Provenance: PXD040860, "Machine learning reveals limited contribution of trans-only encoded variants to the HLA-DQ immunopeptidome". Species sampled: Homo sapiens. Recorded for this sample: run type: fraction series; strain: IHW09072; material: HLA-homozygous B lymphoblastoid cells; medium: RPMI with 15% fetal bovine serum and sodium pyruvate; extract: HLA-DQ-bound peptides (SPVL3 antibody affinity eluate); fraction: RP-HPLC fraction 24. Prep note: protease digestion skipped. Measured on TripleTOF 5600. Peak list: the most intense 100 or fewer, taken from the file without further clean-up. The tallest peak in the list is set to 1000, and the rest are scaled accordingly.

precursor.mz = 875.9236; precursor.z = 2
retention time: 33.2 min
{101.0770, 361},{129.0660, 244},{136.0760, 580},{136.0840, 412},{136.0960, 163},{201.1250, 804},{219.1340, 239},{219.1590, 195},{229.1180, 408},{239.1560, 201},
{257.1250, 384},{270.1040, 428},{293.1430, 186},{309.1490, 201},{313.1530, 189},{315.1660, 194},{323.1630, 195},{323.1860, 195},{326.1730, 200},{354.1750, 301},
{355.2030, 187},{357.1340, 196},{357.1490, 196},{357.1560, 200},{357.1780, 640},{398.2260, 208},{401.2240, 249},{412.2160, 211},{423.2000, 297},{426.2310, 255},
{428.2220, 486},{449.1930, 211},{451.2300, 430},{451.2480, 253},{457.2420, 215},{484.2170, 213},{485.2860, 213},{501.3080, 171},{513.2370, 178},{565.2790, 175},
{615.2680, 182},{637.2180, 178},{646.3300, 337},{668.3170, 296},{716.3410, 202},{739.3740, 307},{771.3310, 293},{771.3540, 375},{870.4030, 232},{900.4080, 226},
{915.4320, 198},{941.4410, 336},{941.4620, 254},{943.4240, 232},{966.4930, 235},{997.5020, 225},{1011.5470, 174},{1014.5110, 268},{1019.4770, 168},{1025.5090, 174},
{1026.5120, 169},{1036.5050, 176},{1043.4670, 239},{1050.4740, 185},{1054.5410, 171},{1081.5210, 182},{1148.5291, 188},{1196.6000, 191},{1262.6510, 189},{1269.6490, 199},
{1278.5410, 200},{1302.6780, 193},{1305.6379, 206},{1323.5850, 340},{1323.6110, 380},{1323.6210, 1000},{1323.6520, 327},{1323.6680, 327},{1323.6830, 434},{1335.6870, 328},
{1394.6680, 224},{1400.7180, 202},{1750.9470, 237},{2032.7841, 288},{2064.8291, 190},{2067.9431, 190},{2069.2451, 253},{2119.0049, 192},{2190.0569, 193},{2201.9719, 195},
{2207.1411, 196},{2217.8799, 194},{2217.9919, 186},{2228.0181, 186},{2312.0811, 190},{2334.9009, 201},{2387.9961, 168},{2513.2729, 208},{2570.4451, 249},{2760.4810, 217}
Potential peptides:
- DIQAPDGLAVDWIHSN (99%)
Chemical formula: C77H115N21O26 | Calculated monoisotopic mass: 1749.8322 Da | Error: +0.2 ppm | Bonds covered: 8 of 15 | From protein: Low-density lipoprotein receptor (LDLR, P01130) | Protein's organism: Homo sapiens | Precursor neutral mass: 1749.833 Da
Peak annotations: 201.1250 -> a2 | 229.1180 -> b2 | 357.1490 -> y3 | 357.1780 -> b3 | 428.2220 -> b4 | 771.3310 -> y6 | 870.4030 -> y7 | 941.4410 -> y8 | 1036.5050 -> y9-H2O | 1054.5410 -> y9 | 1305.6379 -> y12-H2O | 1323.6210 -> y12 | 1394.6680 -> b13